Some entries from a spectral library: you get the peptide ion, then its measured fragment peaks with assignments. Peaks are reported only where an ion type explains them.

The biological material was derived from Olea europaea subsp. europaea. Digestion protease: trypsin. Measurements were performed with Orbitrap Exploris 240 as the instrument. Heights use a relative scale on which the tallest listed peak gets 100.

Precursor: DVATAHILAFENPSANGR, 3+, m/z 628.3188
mz 120.081 intens 82 immonium F
mz 175.119 intens 21 y1
mz 187.107 intens 58 a2
mz 209.104 intens 13 int(AH)
mz 215.104 intens 19 b2
mz 301.157 intens 19 y6^2
mz 417.219 intens 18 y4
mz 504.252 intens 48 y5
mz 595.288 intens 27 b6
mz 601.306 intens 100 y6
mz 708.367 intens 28 b7
mz 715.345 intens 30 y7
mz 821.448 intens 22 b8
mz 844.401 intens 12 y8
mz 892.487 intens 40 b9
mz 1039.541 intens 14 b10
Match confidence: 99%

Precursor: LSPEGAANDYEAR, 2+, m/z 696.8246
mz 129.066 intens 4 int(GA)
mz 136.075 intens 11 immonium Y
mz 157.097 intens 5 int(SP-28)
mz 173.128 intens 10 a2
mz 175.119 intens 12 y1
mz 185.092 intens 7 int(SP)
mz 199.107 intens 36 int(PE-28)
mz 201.123 intens 8 b2
mz 227.102 intens 28 int(PE)
mz 229.129 intens 3 y2-17
mz 246.156 intens 19 y2
mz 284.123 intens 16 int(PEG)
mz 314.134 intens 4 int(SPE)
mz 355.163 intens 9 int(PEGA)
mz 371.156 intens 2 int(SPEG)
mz 426.199 intens 4 int(PEGAA)
mz 538.262 intens 20 y4
mz 587.762 intens 5 y11-18^2
mz 588.255 intens 3 y11-17^2
mz 596.765 intens 57 y11^2
mz 640.283 intens 5 y12^2
mz 653.285 intens 11 y5
mz 767.332 intens 27 y6
mz 838.367 intens 38 y7
mz 909.403 intens 16 y8
mz 949.403 intens 4 y9-17
mz 966.427 intens 100 y9
mz 1077.466 intens 6 y10-18
mz 1095.470 intens 49 y10
mz 1192.526 intens 20 y11
mz 1279.547 intens 3 y12
Match confidence: 99%

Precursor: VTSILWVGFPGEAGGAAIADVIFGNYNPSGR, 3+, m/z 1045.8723
mz 175.119 intens 17 y1
mz 185.165 intens 11 int(VI-28)
mz 201.123 intens 14 b2
mz 212.105 intens 10 int(NP)
mz 213.160 intens 13 int(VI)
mz 215.103 intens 10 int(DV)
mz 284.125 intens 15 int(PGE)
mz 383.230 intens 12 b4-18
mz 401.242 intens 16 b4
mz 415.255 intens 10 int(TSIL)
mz 416.225 intens 34 y4
mz 530.270 intens 29 y5
mz 682.390 intens 13 b6-18
mz 700.404 intens 18 b6
mz 799.467 intens 20 b7
mz 807.387 intens 27 y7
mz 864.398 intens 84 y8
mz 1003.569 intens 17 b9
mz 1011.466 intens 100 y9
mz 1067.026 intens 11 y22^2
mz 1124.551 intens 62 y10
mz 1223.634 intens 24 y11
mz 1338.642 intens 28 y12
mz 1409.677 intens 39 y13
Match confidence: 99%

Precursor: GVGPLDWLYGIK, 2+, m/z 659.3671
mz 127.087 intens 39 int(GP-28)
mz 129.102 intens 88 a2
mz 136.075 intens 44 immonium Y
mz 147.112 intens 46 y1
mz 155.082 intens 66 int(GP)
mz 157.097 intens 27 b2
mz 317.218 intens 36 y3
mz 480.282 intens 36 y4
mz 552.812 intens 28 y9^2
mz 593.365 intens 31 y5
mz 779.441 intens 31 y6
mz 894.465 intens 100 y7
mz 1007.560 intens 59 y8
mz 1104.602 intens 27 y9
mz 1161.614 intens 36 y10
Match confidence: 99%